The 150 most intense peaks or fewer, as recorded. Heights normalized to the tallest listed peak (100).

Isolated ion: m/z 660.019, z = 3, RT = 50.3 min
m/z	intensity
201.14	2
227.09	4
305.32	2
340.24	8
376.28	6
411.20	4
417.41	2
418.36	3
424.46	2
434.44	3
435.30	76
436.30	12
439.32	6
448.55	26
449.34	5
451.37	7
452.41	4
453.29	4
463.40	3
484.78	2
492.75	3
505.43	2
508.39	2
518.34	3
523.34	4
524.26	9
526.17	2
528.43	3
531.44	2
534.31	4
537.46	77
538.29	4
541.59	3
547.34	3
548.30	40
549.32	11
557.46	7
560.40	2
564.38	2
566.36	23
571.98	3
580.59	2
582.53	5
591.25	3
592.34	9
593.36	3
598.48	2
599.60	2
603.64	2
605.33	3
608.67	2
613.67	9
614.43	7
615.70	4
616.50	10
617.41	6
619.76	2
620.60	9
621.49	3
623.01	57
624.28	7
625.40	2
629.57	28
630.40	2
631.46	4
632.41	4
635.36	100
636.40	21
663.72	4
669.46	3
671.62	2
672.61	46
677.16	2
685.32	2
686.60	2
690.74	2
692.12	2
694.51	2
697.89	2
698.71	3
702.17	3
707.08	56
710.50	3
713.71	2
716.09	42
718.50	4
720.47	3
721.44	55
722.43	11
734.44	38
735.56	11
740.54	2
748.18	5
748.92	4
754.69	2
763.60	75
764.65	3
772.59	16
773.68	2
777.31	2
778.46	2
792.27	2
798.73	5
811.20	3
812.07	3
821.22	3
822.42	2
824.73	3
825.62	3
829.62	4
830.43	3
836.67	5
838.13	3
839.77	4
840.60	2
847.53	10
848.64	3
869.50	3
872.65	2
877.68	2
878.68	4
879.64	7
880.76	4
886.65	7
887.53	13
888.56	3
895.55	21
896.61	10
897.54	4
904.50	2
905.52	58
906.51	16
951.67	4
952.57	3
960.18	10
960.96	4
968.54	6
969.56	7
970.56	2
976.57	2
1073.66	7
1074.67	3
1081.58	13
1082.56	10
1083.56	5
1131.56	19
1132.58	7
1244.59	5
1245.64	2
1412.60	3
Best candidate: (itraq8)-ASEEPSPELVSLPYR
How sure: 99%
Other candidates: nothing close
Calculated mass: 1977.0362 Da; Bonds covered: 11 of 14; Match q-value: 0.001; Protein match: Chromatin assembly factor 1 subunit B (Chaf1b, F7F971); Neutral mass: 1977.035 Da; Stretches of unproven order: P5-S6, P13-R15
What each peak is: 376.28 = b1 | 435.30 = y3 | 436.30 = y3 isotope | 463.40 = b2 | 537.46 = y9^2 | 548.30 = y4 | 549.32 = y4 isotope | 566.36 = b8^2 | 592.34 = b3 | 593.36 = b3 isotope | 620.60 = y11-18^2 | 623.01 = b9^2 | 629.57 = y11^2 | 635.36 = y5 | 636.40 = y5 isotope | 672.61 = b10^2 | 707.08 = b11-18^2 | 716.09 = b11^2 | 721.44 = b4 | 722.43 = b4 isotope | 734.44 = y6 | 735.56 = y6 isotope | 763.60 = b12-18^2 | 772.59 = b12^2 | 847.53 = y7 | 848.64 = y7 isotope | 887.53 = b6-18 | 888.56 = b6-18 isotope | 905.52 = b6 | 906.51 = b6 isotope | 976.57 = y8 | 1073.66 = y9 | 1074.67 = y9 isotope | 1131.56 = b8 | 1132.58 = b8 isotope | 1244.59 = b9 | 1245.64 = b9 isotope

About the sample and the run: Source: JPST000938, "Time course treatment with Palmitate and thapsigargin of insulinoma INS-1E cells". Source organism: Rattus rattus. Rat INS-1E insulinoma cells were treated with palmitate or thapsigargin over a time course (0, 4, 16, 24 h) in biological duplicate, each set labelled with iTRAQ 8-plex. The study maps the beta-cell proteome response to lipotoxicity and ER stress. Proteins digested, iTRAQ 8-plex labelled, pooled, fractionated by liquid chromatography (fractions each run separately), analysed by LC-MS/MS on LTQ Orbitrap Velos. Recorded for this sample: material: INS-1E insulinoma cells; strain: INS-1E. Digested with trypsin. Measured on LTQ Orbitrap Velos (CID). MS2 resolution: low (0.5 m/z tolerance).